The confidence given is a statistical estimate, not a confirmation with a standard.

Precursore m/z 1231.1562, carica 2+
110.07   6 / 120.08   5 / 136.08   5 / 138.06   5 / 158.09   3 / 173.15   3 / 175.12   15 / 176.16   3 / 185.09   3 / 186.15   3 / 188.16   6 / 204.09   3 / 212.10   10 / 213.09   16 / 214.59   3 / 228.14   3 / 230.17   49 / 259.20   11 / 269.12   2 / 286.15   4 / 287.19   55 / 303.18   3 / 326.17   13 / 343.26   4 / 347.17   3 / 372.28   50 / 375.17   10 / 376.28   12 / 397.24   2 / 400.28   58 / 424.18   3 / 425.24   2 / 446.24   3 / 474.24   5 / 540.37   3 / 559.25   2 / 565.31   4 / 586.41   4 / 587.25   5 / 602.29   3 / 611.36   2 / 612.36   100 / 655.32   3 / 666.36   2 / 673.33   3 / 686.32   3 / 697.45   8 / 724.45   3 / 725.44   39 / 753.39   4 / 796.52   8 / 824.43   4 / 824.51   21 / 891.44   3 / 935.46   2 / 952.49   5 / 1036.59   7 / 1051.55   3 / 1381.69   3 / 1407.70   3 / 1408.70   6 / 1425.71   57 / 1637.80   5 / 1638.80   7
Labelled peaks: 612.36 [b4] | 400.28 [b2] | 1425.71 [y12] | 287.19 [b1] | 372.28 [a2] | 230.17 [tag ion] | 725.44 [b5] | 824.51 [b6] | 213.09 [int(PD)] | 175.12 [y1] | 326.17 [int(LPD)] | 259.20 [a1] | 212.10 [int(PN)] | 375.17 [int(PNY)] | 697.45 [a5] | 796.52 [a6] | 1036.59 [b8] | 1638.80 [y14 iso1] | 1408.70 [y12-NH3] | 587.25 [int(PDPNY)] | 952.49 [y8] | 136.08 [immonium Y] | 474.24 [int(PNYV)] | 1637.80 [y14] | 824.43 [y7] | 565.31 [y4] | 753.39 [y6] | 286.15 [y2-NH3] | 185.09 [int(PD-CO)] | 1051.55 [y9] | 1407.70 [y12-H2O] | 602.29 [int(PNYVQ)] | 303.18 [y2] | 228.14 [int(VQ)] | 673.33 [int(PNYVQA)] | 424.18 [int(PDPN)] | 686.32 [int(PDPNYV)] | 158.09 [y1-NH3] | 425.24 [int(PDLV)] | 666.36 [y5] | 935.46 [y8-NH3]
Candidate sequences:
- [+229.1629]-GLPDLVPDPNYVQASTYVQR | 0.99
PTMs: a TMT 6/10/11-plex tag on the N-terminus
Molecular formula: C108[13C]4H174N27[15N]O34
Calculated mass: 2460.2852 Da
Error: +5.1 ppm
Taxon: Mus musculus
Residues whose order the peaks leave open: P3-D4, P7-D8, P9-Y11, Y17-V18

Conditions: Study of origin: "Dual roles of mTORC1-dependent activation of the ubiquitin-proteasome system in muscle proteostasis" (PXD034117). Sample origin: Mus musculus. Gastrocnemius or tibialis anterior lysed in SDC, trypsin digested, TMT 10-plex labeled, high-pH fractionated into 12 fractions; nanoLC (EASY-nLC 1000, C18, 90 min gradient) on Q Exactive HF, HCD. Conditions of this sample: material: skeletal muscle. Proteins were cut into peptides with trypsin. MS instrument: Q Exactive HF.